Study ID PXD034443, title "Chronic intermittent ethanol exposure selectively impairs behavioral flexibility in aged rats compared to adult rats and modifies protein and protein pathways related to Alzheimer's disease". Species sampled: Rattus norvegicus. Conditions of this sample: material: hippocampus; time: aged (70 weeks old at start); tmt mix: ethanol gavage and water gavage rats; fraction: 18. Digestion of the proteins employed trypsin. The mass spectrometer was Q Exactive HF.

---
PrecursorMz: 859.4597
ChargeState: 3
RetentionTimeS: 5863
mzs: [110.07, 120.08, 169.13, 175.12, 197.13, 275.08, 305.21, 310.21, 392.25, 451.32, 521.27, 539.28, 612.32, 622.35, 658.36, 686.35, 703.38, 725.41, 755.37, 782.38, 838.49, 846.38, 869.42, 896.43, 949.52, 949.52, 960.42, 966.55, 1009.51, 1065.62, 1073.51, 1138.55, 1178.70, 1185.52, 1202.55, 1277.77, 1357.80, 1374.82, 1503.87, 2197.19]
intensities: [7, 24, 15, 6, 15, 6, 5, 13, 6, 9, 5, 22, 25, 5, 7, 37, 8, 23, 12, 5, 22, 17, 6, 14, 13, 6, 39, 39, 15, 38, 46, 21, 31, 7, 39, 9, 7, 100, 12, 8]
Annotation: 175.12 [y1], 612.32 [y5], 725.41 [y6], 838.49 [y7], 966.55 [y8], 1065.62 [y9], 1178.70 [y10], 1277.77 [y11], 1374.82 [y12], 1503.87 [y13], 392.25 [b1], 539.28 [b2], 686.35 [b3], 846.38 [b4], 960.42 [b5], 1073.51 [b6], 1202.55 [b7], 949.52 [y8-NH3], 1357.80 [y12-NH3], 521.27 [b2-H2O], 622.35 [b3-CH4SO], 782.38 [b4-CH4SO], 896.43 [b5-CH4SO], 1009.51 [b6-CH4SO], 1138.55 [b7-CH4SO], 1185.52 [b7-NH3], 658.36 [a3], 169.13 [int. PV-CO], 197.13 [int. PV], 275.08 [int. C(+57.02)N], 310.21 [int. PVL], 110.07 [immonium H], 120.08 [immonium F], 305.21 [intact tag]
Matches: {"(+304.21)-SM(+15.99)FC(+57.02)NLEPVLVQLIHSVNR": "99%"}
Mods: a TMTpro tag on the N-terminus, oxidation on M2 and carbamidomethylation on C4 | Intensity explained: 93% | Cleavages seen: 15 of 18 | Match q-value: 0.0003 | Observed mass: 2575.357 Da | Order not fixed by the main ion series: H15-N18